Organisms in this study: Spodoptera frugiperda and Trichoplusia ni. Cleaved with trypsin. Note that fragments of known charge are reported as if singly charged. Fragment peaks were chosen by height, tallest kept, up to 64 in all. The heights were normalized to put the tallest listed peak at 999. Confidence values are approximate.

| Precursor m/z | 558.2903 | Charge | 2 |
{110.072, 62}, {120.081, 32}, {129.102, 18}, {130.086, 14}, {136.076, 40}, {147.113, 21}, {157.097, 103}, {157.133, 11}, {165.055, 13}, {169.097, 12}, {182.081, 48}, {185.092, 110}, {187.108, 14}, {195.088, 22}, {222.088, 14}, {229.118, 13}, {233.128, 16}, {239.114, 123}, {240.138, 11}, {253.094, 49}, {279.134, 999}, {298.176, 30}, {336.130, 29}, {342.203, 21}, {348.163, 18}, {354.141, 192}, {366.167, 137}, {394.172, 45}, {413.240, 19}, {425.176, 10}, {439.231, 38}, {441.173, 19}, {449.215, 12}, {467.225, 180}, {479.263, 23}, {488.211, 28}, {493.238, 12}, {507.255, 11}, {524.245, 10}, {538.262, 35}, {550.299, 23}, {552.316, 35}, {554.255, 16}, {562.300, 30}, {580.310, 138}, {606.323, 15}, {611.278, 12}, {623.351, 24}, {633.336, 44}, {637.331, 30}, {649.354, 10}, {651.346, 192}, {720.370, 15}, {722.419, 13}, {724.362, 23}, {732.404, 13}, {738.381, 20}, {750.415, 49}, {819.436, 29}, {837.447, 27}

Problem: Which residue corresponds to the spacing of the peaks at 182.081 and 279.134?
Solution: The observed gap, 97.053, agrees with the residue mass of proline (P), 97.053.

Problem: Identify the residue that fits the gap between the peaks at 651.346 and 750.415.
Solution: Here the gap is 99.069, a match for valine (V) with its residue mass of 99.068.

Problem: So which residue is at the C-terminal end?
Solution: Tyrosine (Y)

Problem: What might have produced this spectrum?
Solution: THDLLAVSPY (0.99)

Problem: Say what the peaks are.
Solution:
- y1, 182.081
- y2, 279.134
- y3, 366.167
- y6, 649.354
- b2, 239.114
- b3, 354.141
- b4, 467.225
- b5, 580.310
- b6, 651.346
- b7, 750.415
- b8, 837.447
- b3-H2O, 336.130
- b4-H2O, 449.215
- b5-H2O, 562.300
- b6-H2O, 633.336
- b7-H2O, 732.404
- b8-H2O, 819.436
- a4, 439.231
- a5, 552.316
- a6, 623.351
- a7, 722.419
- int. SP-CO, 157.097
- int. VS-H2O, 169.097
- int. SP, 185.092
- int. VS, 187.108
- int. DL, 229.118
- int. HD, 253.094
- int. DLL, 342.203
- int. DLLA, 413.240
- int. HDLL, 479.263
- H immonium, 110.072
- Y immonium, 136.076

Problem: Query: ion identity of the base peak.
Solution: m/z 279.134 is y2: the last 2 residues (PY), charge 1+.

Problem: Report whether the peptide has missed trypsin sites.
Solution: No site was missed.